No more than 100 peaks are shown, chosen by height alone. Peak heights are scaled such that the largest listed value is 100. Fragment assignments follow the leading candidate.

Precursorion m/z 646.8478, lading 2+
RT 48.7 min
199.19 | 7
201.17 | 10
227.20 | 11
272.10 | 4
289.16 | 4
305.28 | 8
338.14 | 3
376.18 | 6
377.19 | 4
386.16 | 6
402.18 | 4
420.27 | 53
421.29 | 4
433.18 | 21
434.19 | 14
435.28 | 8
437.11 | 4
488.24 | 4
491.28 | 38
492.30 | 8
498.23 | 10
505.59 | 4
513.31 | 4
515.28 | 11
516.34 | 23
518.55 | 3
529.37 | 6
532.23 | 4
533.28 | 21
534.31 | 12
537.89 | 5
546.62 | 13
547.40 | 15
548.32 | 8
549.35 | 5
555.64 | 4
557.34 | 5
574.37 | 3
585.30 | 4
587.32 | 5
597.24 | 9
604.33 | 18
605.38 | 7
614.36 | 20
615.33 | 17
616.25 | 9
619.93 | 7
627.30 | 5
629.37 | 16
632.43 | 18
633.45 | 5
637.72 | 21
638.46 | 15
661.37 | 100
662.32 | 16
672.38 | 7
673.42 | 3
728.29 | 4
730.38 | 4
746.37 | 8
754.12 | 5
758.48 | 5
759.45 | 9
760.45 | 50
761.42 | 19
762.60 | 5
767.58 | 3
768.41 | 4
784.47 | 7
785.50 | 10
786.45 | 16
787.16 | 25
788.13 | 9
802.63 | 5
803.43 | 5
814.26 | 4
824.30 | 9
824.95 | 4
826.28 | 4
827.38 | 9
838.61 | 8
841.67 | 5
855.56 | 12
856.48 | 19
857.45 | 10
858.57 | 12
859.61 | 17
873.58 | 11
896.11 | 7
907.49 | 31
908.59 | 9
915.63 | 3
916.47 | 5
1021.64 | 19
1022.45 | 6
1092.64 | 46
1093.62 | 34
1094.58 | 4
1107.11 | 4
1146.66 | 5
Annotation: 305.28 (y3 +GTK); 420.27 (y4 +N(+0.98)); 491.28 (y5 +A); 604.33 (y6 +L); 661.37 (y7 +G); 760.45 (y8 +V); 907.49 (y9 +F); 1021.64 (y10 +N); 1092.64 (y11 +A); 201.17 (b2 +TV); 272.10 (b3 +A); 386.16 (b4 +N); 533.28 (b5 +F); 632.43 (b6 +V); 873.58 (b9 +GLA); 1146.66 (b12 +N(+0.98)GT); 402.18 (y4-H2O); 515.28 (b5-H2O); 516.34 (b5-NH3); 614.36 (b6-H2O); 672.38 (b7-NH3); 784.47 (b8-H2O); 785.50 (b8-NH3); 855.56 (b9-H2O); 856.48 (b9-NH3); 421.29 (y4 isotope); 492.30 (y5 isotope); 605.38 (y6 isotope); 633.45 (b6 isotope); 662.32 (y7 isotope); 673.42 (b7-NH3 isotope); 761.42 (y8 isotope); 857.45 (b9-NH3 isotope); 908.59 (y9 isotope); 1022.45 (y10 isotope); 1093.62 (y11 isotope)
Suggested sequence: TVANFVGLAN(+0.98)GTK
Certainty: 0.98
Calculated monoisotopic mass: 1291.6772 Da; Share of listed intensity explained: 57%; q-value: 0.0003; Source protein: Peptidyl-prolyl cis-trans isomerase (L860_01795, A0A9X5LV52); Neutral mass: 1291.681 Da; Stretches of unproven order: T1-V2, G11-T12

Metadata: The specimen is from Cutibacterium granulosum DSM 20700. Protease used: trypsin. Instrument and fragmentation method: Orbitrap Fusion Lumos, CID. Fragments were measured at unit resolution, so match them within 0.5 m/z.